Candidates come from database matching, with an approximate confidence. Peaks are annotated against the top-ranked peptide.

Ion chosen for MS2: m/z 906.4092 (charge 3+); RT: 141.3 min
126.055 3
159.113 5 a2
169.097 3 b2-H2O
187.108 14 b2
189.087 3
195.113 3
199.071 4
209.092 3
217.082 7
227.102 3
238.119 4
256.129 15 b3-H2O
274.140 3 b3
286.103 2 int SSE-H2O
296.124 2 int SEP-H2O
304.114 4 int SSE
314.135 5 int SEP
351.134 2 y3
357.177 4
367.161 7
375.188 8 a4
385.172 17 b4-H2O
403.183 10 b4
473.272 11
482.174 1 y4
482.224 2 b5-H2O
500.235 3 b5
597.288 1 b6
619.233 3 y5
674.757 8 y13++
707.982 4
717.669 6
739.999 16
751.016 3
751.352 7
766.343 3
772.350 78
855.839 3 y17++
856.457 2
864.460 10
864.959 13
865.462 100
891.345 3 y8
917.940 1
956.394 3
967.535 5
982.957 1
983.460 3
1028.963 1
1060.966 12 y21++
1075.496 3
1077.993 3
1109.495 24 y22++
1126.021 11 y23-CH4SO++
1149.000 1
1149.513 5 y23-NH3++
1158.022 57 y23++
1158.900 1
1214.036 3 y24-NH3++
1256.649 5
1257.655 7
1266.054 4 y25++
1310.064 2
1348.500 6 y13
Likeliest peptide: VSSEPPPLSLAGPHPGMGDASNHMGQM[+15.9949]
Probability: 50%
Lower-ranked matches: VSSEPPPLSLAGPHPGMGDASNHM[+15.9949]GQM, 40%
These differ only in where the modification sits.
Protein: Transcription factor 4 (TCF4, P15884)
Residues: 641-667
Protein's organism: Homo sapiens
Measured neutral mass: 2716.206 Da

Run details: Organism: Homo sapiens. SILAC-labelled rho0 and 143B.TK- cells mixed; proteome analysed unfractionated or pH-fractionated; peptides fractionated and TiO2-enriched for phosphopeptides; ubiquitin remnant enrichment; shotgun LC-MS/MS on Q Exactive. Sample details: material: cells; strain: 143B.TK- and its rho0 derivative (mixed); method: SILAC labelling, Q Exactive; silac mix: rho0 cells versus parental 143B.TK- cells. Fragmented by HCD.